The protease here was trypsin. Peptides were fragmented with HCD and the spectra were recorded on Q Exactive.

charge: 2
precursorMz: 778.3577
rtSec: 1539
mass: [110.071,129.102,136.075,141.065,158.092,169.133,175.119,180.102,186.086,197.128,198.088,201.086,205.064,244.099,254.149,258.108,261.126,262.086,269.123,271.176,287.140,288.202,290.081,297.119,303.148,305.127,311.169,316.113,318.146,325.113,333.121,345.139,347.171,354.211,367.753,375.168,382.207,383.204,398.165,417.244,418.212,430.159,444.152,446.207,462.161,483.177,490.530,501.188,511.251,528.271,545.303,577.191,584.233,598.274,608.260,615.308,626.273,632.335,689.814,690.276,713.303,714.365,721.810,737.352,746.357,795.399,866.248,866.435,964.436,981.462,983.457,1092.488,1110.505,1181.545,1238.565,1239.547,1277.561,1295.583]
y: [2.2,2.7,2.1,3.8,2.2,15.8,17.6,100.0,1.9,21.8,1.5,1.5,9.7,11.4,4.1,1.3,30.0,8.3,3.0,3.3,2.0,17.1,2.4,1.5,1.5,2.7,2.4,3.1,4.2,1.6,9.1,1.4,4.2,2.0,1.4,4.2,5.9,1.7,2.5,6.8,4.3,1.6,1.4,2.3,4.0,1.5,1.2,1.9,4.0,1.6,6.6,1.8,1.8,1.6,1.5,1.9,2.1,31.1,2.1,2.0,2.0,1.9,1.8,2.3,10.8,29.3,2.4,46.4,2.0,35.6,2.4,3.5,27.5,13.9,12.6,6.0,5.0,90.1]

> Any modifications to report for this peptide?
Yes; oxidation on M2.

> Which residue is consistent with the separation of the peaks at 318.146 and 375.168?
The separation is 57.022, consistent with glycine (G) at residue mass 57.021.

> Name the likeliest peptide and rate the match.
LM(ox)GGAEDAYSQELR
Reliability: 0.99

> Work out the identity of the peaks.
imm. Y at 136.075, y1-NH3+ at 158.092, y1+ at 175.119, internal-GGA at 186.086, b2-CH4SO+ at 197.128, internal-AE at 201.086, internal-M(ox)G at 205.064, b3-CH4SO+ at 254.149, internal-QE at 258.108, b2+ at 261.126, internal-M(ox)GG at 262.086, y2-NH3+ at 271.176, y2+ at 288.202, b4-CH4SO+ at 311.169, internal-AED at 316.113, b3+ at 318.146, internal-M(ox)GGA at 333.121, internal-SQE at 345.139, b4+ at 375.168, b5-CH4SO+ at 382.207, y3+ at 417.244, a5+ at 418.212, b5+ at 446.207, b6-CH4SO+ at 511.251, y4+ at 545.303, y5-NH3+ at 615.308, b7-CH4SO+ at 626.273, y5+ at 632.335, y13-CH4SO++ at 689.814, b7+ at 690.276, y13-NH3++ at 713.303, y13++ at 721.810, precursor-CH4SO++ at 746.357, y6+ at 795.399, y7+ at 866.435, y8-NH3+ at 964.436, y8+ at 981.462, y9-H2O+ at 1092.488, y9+ at 1110.505, y10+ at 1181.545, y11+ at 1238.565, y12+ at 1295.583

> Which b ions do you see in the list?
b2, b3, b4, b5 and b7.

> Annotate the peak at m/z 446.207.
The peak at m/z 446.207 comes from b5+, that is, the first 5 residues (LMGGA), charge 1+.